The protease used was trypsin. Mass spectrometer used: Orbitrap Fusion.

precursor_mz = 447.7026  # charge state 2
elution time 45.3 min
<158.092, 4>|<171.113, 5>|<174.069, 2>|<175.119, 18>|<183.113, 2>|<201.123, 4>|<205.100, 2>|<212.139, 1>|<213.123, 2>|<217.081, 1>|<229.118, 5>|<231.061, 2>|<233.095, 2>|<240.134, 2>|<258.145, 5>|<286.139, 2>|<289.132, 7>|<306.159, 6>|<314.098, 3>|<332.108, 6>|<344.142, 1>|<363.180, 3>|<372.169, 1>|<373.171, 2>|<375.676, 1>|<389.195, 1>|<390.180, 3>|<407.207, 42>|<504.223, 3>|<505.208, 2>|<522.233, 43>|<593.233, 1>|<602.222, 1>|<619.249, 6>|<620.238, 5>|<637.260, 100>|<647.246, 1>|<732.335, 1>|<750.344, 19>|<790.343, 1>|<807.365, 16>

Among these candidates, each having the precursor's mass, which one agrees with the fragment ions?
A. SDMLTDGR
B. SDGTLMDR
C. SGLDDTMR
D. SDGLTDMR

SGLDDTMR (C). Totals of matched b and y ions: 2 for A, 2 for B, 10 for C and 5 for D.

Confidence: almost certain, 99%
Peak assignments: 158.092 (y1-17), 171.113 (internal-GL), 175.119 (y1), 201.123 (internal-LD-28), 205.100 (internal-TM-28), 217.081 (internal-DT), 229.118 (internal-LD), 231.061 (internal-DD), 233.095 (internal-TM), 240.134 (b3-18), 258.145 (b3), 286.139 (internal-GLD), 289.132 (y2-17), 306.159 (y2), 314.098 (internal-DDT-18), 332.108 (internal-DDT), 344.142 (internal-LDD), 373.171 (b4), 375.676 (y6(2+)), 389.195 (y3-18), 390.180 (y3-17), 407.207 (y3), 504.223 (y4-18), 505.208 (y4-17), 522.233 (y4), 619.249 (y5-18), 620.238 (y5-17), 637.260 (y5), 732.335 (y6-18), 750.344 (y6), 790.343 (y7-17), 807.365 (y7)